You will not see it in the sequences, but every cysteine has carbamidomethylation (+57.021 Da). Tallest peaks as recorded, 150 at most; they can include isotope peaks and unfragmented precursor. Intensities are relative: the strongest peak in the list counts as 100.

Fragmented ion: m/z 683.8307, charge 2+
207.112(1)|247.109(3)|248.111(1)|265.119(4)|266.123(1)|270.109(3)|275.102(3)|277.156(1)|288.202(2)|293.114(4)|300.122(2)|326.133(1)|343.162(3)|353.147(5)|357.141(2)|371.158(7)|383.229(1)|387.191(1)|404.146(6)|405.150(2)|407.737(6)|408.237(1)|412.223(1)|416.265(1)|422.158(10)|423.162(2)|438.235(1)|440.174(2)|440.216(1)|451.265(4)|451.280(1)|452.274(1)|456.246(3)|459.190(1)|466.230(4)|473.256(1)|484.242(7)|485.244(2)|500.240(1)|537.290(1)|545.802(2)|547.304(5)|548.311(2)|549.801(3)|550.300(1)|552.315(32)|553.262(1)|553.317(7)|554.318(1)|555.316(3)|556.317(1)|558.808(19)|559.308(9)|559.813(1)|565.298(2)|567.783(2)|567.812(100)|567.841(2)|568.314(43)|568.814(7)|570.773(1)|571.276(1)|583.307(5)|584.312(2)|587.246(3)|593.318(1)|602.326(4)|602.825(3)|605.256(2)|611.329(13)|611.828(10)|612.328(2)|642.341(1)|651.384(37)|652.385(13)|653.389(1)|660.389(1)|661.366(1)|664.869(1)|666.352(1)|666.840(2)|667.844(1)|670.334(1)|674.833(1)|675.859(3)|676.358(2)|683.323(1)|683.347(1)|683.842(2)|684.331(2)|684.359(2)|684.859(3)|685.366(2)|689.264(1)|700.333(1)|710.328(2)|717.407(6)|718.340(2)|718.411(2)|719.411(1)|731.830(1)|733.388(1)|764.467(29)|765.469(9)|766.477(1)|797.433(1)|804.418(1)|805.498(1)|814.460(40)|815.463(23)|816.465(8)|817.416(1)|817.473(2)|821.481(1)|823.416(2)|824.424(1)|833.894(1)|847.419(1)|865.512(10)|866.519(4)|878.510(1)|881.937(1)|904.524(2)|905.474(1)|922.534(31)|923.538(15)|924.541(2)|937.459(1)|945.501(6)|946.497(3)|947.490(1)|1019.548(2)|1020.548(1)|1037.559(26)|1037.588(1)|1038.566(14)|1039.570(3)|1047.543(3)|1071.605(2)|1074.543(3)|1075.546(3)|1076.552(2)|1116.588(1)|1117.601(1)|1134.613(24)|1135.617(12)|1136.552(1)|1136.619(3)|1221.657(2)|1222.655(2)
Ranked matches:
1. EYEMPGLMQLR 99%
Mods: none | Chemical formula: C59H95N15O18S2 | Calculated mass: 1365.6421 Da | Matched intensity: 19% | Backbone bonds with an ion: 8 of 10 | Observed mass: 1365.647 Da | Order not fixed by the main ion series: E1-Y2, L10-R11
Fragment matches: y2 = 288.202; y3 = 416.265; y4 = 547.304; y5 = 660.389; y6 = 717.407; y7 = 814.460; y7++ = 407.737; y8 = 945.501; y8++ = 473.256; y9 = 1074.543; b2 = 293.114; b3 = 422.158; y7-NH3 = 797.433; b2-H2O = 275.102; b3-H2O = 404.146; b6-H2O = 689.264; a2 = 265.119; precursor-H2O++ = 674.833; a2 iso1 = 266.123; b3-H2O iso1 = 405.150; y7++ iso1 = 408.237; b3 iso1 = 423.162; y4 iso1 = 548.311; y6 iso1 = 718.411; y6 iso2 = 719.411; y7 iso1 = 815.463; y7 iso2 = 816.465; y7 iso3 = 817.473; y8 iso1 = 946.497; y9 iso1 = 1075.546; y9 iso2 = 1076.552

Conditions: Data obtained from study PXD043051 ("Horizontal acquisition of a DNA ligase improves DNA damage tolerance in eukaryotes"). Species sampled: Adineta vaga. Soluble protein extraction by Dounce lysis, dialysis, FASP tryptic digestion, nanoUHPLC (C18 25 cm) on timsTOF Pro (Bruker) nanoLC-MS/MS. Digestion: trypsin. MS/MS acquired on timsTOF Pro.